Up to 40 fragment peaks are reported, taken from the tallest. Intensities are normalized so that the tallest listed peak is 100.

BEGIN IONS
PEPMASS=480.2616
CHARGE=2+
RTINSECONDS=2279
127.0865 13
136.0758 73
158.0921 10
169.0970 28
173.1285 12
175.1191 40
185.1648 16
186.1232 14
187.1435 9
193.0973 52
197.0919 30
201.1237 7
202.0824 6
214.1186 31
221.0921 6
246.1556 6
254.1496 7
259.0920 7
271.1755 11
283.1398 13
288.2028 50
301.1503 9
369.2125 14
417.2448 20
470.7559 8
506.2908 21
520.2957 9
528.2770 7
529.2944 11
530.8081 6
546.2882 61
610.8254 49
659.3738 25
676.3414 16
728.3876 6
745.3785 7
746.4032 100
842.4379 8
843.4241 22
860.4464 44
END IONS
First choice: VNSLEEIR (confidence 99%)
Formula: C40H70N12O15; Theoretical neutral mass: 958.5084 Da; Share of listed intensity explained: 60%; Cleavages seen: 7 of 7; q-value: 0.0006; From protein: Spectrin (PTSG_09540, F2ULA6); Residues: 2114-2121; Species: Salpingoeca rosetta; Measured neutral mass: 958.509 Da; Order taken from the database: none
Peak annotations:
* 158.0921 = y1-NH3+
* 173.1285 = int. SL-CO
* 175.1191 = y1+
* 186.1232 = a2+
* 197.0919 = b2-NH3+
* 201.1237 = int. SL
* 202.0824 = int. NS
* 214.1186 = b2+
* 259.0920 = int. EE
* 271.1755 = y2-NH3+
* 283.1398 = b3-H2O+
* 288.2028 = y2+
* 301.1503 = b3+
* 417.2448 = y3+
* 528.2770 = y4-H2O+
* 546.2882 = y4+
* 659.3738 = y5+
* 728.3876 = y6-H2O+
* 746.4032 = y6+
* 842.4379 = y7-H2O+
* 843.4241 = y7-NH3+
* 860.4464 = y7+

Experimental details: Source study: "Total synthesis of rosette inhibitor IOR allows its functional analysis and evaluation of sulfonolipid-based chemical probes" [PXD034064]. The digest was prepared with trypsin.